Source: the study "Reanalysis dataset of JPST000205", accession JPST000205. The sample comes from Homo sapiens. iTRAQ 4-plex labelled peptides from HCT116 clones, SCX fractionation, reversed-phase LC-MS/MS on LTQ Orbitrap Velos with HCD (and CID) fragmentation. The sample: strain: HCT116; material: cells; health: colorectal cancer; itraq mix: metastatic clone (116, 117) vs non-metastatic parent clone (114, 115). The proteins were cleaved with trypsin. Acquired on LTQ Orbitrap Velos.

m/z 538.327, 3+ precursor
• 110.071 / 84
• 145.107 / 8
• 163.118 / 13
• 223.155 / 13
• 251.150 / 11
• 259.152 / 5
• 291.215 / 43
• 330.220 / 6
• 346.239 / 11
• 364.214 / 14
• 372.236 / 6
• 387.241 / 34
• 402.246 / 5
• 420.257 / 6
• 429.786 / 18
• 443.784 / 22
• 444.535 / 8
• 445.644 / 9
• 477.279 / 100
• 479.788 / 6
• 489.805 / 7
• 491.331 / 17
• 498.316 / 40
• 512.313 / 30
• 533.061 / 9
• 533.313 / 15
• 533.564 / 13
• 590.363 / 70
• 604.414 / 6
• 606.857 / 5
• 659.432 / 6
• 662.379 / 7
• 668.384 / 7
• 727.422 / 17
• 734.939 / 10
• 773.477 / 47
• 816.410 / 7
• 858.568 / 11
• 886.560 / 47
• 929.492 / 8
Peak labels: {"291.22": "y1 +K[iTRAQ4plex]", "420.26": "y2 +E", "477.28": "y3 +G", "590.36": "y4 +I", "727.42": "y5 +H", "364.21": "y5^2", "659.43": "b3 +[iTRAQ4plex]-K[iTRAQ4plex]IE", "330.22": "b3^2", "773.48": "b4 +N", "387.24": "b4^2", "886.56": "b5 +I", "443.78": "b5^2", "512.31": "b6^2 +H", "402.25": "y2-H2O", "858.57": "a5", "223.16": "int IH-CO", "251.15": "int IH", "110.07": "imm. H"}
Assignment: [iTRAQ4plex]-K[iTRAQ4plex]IENIHIGEK[iTRAQ4plex] (confident, 99%)
Matched intensity: 71% | Protein match: AP-3 complex subunit beta-1 (AP3B1, O00203) | Protein positions: 913-922 | Taxon: Homo sapiens | Order not shown by the fragments: K1-E3